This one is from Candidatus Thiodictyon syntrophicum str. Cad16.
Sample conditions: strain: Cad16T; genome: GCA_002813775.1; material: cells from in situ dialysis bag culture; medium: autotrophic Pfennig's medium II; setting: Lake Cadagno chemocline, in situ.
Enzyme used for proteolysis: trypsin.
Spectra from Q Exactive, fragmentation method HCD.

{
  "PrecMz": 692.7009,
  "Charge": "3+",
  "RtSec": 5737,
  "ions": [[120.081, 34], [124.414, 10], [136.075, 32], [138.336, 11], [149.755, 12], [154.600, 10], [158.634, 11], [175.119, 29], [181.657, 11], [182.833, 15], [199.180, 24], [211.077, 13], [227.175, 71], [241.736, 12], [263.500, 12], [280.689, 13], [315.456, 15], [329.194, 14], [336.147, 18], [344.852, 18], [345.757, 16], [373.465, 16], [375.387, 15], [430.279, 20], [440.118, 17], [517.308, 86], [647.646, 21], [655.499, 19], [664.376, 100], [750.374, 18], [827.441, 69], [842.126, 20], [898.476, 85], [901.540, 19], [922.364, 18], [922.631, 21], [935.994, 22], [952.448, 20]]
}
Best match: LLAPPPSEELMAYFSGVVR
Probability correct: 90%
Modifications: none | Elemental formula: C96H150N22O27S | Precursor mass error: +2.3 ppm | Explained intensity: 56% | Bond coverage: 7 of 18 | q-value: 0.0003
Peak labels: 120.08 [Imm-F], 136.08 [Imm-Y], 175.12 [y1], 199.18 [a2], 227.18 [b2], 430.28 [y4], 517.31 [y5], 664.38 [y6], 827.44 [y7], 898.48 [y8]